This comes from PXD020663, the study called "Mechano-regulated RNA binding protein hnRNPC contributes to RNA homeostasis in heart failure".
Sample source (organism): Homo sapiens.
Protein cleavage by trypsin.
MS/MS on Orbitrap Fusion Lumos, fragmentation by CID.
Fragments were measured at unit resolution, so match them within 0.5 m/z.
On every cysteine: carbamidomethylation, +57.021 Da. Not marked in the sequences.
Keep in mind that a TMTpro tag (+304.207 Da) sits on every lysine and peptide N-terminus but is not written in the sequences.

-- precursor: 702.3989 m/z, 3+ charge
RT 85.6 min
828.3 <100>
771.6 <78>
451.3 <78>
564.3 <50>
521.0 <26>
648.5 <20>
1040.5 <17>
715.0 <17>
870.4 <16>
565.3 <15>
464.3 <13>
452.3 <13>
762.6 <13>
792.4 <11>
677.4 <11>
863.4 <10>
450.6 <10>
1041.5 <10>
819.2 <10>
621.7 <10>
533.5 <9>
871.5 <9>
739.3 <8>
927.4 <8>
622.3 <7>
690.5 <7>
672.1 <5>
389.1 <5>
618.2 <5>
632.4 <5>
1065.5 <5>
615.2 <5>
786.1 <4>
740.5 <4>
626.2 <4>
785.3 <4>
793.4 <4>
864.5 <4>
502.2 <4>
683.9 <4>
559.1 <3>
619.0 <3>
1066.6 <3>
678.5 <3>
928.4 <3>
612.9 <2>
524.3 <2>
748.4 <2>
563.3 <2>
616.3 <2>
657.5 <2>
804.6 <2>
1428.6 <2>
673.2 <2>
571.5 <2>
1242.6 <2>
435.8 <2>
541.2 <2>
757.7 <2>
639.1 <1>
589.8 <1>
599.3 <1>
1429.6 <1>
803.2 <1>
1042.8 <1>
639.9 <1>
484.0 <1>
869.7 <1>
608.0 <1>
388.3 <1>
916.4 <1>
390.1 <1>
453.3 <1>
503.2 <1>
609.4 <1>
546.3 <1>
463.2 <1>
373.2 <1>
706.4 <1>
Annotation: [(451.3, "y1 +K"), (564.3, "y2 +L"), (677.4, "y3 +L"), (792.4, "y4 +D"), (863.4, "y5 +A"), (1065.5, "y7 +N(deam)S"), (533.5, "y7^2+"), (618.2, "y9^2+ +GL"), (683.9, "y10^2+ +M"), (626.2, "b3 +SAY"), (739.3, "b4 +L"), (870.4, "b5 +M"), (927.4, "b6 +G"), (464.3, "b6^2+"), (1040.5, "b7 +L"), (521.0, "b7^2+"), (621.7, "b9^2+ +N(deam)S"), (1428.6, "b11 +AD"), (715.0, "b11^2+"), (771.6, "b12^2+ +L"), (828.3, "b13^2+ +L"), (524.3, "y7-18^2+"), (612.9, "b9-18^2+"), (648.5, "b10-18^2+"), (452.3, "y1 isotope"), (565.3, "y2 isotope"), (678.5, "y3 isotope"), (793.4, "y4 isotope"), (864.5, "y5 isotope"), (871.5, "b5 isotope"), (928.4, "b6 isotope"), (1041.5, "b7 isotope"), (1066.6, "y7 isotope"), (1429.6, "b11 isotope")]
Ranked matches:
1. SAYLMGLN(deam)SADLLK | 0.95
Mods: deamidation on N8; Error: +0.6 ppm; Share of listed intensity explained: 82%; Cleavages seen: 10 of 13; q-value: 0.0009; Neutral mass: 2104.175 Da